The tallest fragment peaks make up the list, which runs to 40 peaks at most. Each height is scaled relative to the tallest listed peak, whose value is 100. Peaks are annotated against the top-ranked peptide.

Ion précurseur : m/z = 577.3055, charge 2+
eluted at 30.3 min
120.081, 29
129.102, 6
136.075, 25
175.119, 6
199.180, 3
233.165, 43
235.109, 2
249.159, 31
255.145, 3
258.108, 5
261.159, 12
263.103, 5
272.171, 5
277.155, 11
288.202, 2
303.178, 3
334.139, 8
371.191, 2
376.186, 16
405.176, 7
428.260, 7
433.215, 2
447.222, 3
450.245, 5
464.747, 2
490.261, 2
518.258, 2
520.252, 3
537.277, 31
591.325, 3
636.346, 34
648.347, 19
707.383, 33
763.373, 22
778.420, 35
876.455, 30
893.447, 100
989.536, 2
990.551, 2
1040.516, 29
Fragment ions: [(120.081, "imm F"), (175.119, "y1"), (233.165, "a2"), (235.109, "SF internal"), (258.108, "DAA internal"), (261.159, "b2"), (263.103, "FD internal"), (303.178, "y3"), (334.139, "FDA internal"), (376.186, "b3"), (405.176, "FDAA internal"), (433.215, "y4-17"), (447.222, "b4"), (450.245, "y4"), (518.258, "b5"), (520.252, "y5-17"), (537.277, "y5"), (636.346, "y6"), (707.383, "y7"), (778.420, "y8"), (893.447, "y9"), (1040.516, "y10")]
Peptide matches:
1. IFDAAVSFGAR	99%
PTMs: none
Molecular formula: C53H80N14O15
Mass error: +3.2 ppm
Explained intensity: 70%
Cleavages seen: 9 of 10
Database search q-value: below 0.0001
From protein: 3-deoxy-manno-octulosonate cytidylyltransferase (kdsB, B2ULW9)
Position in protein: 61-71
Order not shown by the fragments: G9-A10
Likely also present: YLLDGYGVPR, charge 2, m/z 576.81; its peaks: y2 272.171, b2 277.155, y4 428.260, y5 591.325, y6 648.347, y7 763.373, y8 876.455, y9 989.536

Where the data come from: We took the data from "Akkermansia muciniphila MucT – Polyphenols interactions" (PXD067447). Species: Akkermansia muciniphila ATCC BAA-835. Sample details: strain: MucT (ATCC BAA-835); material: cells; medium: basal medium; treatment: vehicle control; time: 21 h. Enzymatic digestion was performed using trypsin. Acquired on Orbitrap Exploris 480 with HCD.